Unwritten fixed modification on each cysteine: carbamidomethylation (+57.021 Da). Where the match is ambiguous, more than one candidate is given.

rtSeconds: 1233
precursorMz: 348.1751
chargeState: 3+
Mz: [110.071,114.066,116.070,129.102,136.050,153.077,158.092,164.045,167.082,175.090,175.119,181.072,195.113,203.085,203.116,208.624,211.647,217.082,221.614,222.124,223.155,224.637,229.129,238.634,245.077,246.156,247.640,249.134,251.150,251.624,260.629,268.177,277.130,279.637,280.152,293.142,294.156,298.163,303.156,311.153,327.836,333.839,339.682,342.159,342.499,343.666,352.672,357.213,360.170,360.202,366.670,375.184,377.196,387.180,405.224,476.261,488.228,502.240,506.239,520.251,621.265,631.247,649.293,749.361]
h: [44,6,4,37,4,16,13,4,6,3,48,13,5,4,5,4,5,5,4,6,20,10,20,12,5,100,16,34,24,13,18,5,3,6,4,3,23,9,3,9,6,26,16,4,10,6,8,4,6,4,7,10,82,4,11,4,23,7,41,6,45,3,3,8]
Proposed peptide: [Carbamyl]-HLKDEMAR
Estimated confidence: 99%
Also possible: nothing close
PTMs: carbamylation on the N-terminus
Molecular formula: C42H71N15O14S
Theoretical neutral mass: 1041.5026 Da
Explained intensity: 62%
Protein's organism: Homo sapiens
Measured neutral mass: 1041.503 Da
Order not fixed by the main ion series: none
Assignments: 110.07 -> H immonium, 153.08 -> a(1), 158.09 -> y(1)-NH3, 175.09 -> MA-CO internal, 175.12 -> y(1), 181.07 -> b(1), 203.09 -> MA internal, 203.12 -> b(3)-NH3++, 217.08 -> DE-CO internal, 229.13 -> y(2)-NH3, 245.08 -> DE internal, 246.16 -> y(2), 260.63 -> b(4)-NH3++, 294.16 -> b(2), 342.50 -> precursor-NH3+++, 357.21 -> LKD internal, 360.17 -> y(3)-NH3, 366.67 -> y(6)-NH3++, 375.18 -> y(6)++, 377.20 -> y(3), 405.22 -> b(3)-NH3, 488.23 -> y(4)-H2O, 506.24 -> y(4), 520.25 -> b(4)-NH3, 621.27 -> y(5), 649.29 -> b(5)-NH3, 749.36 -> y(6)

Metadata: Sample: Homo sapiens. Conditions of this sample: clinical group: histologically normal; time: adult; material: colon; extract: basic reversed-phase peptide fractionation; method: basic reversed-phase fractionation, LTQ Orbitrap Elite; fraction: 15. Proteins were digested with trypsin. Fragmented using HCD.